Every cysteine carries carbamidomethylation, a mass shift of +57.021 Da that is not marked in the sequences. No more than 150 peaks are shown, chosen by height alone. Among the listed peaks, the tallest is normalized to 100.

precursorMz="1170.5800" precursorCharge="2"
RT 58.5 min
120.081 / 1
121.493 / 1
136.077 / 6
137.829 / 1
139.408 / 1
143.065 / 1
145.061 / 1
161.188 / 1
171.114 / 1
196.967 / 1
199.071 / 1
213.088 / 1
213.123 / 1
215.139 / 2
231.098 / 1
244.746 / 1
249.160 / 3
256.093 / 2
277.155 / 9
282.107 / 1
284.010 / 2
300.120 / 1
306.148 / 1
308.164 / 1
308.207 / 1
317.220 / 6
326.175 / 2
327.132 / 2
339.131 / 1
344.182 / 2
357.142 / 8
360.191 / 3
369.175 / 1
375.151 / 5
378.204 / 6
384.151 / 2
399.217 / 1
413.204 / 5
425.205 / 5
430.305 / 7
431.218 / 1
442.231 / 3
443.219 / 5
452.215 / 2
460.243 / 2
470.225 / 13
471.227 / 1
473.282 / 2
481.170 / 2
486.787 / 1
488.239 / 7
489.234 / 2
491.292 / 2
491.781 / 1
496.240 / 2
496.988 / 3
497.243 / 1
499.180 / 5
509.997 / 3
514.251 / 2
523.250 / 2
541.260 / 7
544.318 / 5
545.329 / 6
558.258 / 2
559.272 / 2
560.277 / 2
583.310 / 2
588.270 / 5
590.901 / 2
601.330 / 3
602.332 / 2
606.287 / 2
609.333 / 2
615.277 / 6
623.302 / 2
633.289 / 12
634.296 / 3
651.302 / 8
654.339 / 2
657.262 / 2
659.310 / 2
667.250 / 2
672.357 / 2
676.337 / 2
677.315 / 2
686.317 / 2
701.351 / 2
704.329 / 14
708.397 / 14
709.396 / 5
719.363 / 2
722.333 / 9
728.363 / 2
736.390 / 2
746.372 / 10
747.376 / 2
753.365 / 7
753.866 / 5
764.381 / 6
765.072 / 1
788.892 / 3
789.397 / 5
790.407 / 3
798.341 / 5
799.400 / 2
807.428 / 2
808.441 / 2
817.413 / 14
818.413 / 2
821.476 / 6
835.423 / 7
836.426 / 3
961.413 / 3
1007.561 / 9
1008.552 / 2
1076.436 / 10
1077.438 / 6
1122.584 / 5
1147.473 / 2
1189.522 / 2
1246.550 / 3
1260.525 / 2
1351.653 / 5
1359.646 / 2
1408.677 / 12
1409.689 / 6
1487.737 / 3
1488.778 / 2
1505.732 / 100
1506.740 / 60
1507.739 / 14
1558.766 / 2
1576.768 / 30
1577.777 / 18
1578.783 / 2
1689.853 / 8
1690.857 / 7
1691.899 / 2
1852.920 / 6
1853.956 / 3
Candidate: GSETLYLAPGGGDDWIYDLGIK [near certain]
Elemental formula: C107H158N24O35; Calculated mass: 2339.1321 Da; Mass error: +5.7 ppm; Intensity explained: 72%; Cleavages seen: 15 of 21; Organism: Homo sapiens; Measured neutral mass: 2339.145 Da; Order not shown by the fragments: G1-S2, E3-T4, G11-D13, G20-K22
Explained peaks:
  317.220 y3
  430.305 y4
  545.329 y5
  708.397 y6
  821.476 y7
  1007.561 y8
  1122.584 y9
  1351.653 y12
  676.337 y12++
  1408.677 y13
  1505.732 y14
  753.365 y14++
  1576.768 y15
  788.892 y15++
  1689.853 y16
  1852.920 y17
  145.061 b2
  375.151 b4
  488.239 b5
  651.302 b6
  764.381 b7
  835.423 b8
  1487.737 y14-H2O
  1558.766 y15-H2O
  256.093 b3-H2O
  357.142 b4-H2O
  470.225 b5-H2O
  633.289 b6-H2O
  746.372 b7-H2O
  817.413 b8-H2O
  460.243 a5
  623.302 a6
  736.390 a7
  807.428 a8
  171.114 internal-LG
  213.088 internal-ET-H2O
  215.139 internal-TL
  231.098 internal-ET
  249.160 internal-LY-CO
  277.155 internal-LY
  326.175 internal-ETL-H2O
  344.182 internal-ETL
  360.191 internal-TLY-H2O
  378.204 internal-TLY
  384.151 internal-PGGGD
  431.218 internal-SETL
  491.292 internal-TLYL
  499.180 internal-PGGGDD
  136.077 imm. Y
  471.227 b5-H2O isotope
  634.296 b6-H2O isotope
  709.396 y6 isotope
  747.376 b7-H2O isotope
  753.866 y14++ isotope
  789.397 y15++ isotope
  818.413 b8-H2O isotope
  836.426 b8 isotope
  1409.689 y13 isotope
  1506.740 y14 isotope
  1507.739 y14 2nd isotope
  1577.777 y15 isotope
  1578.783 y15 2nd isotope
  1690.857 y16 isotope

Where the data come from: The sample was prepared from Homo sapiens. Acquired with HCD fragmentation.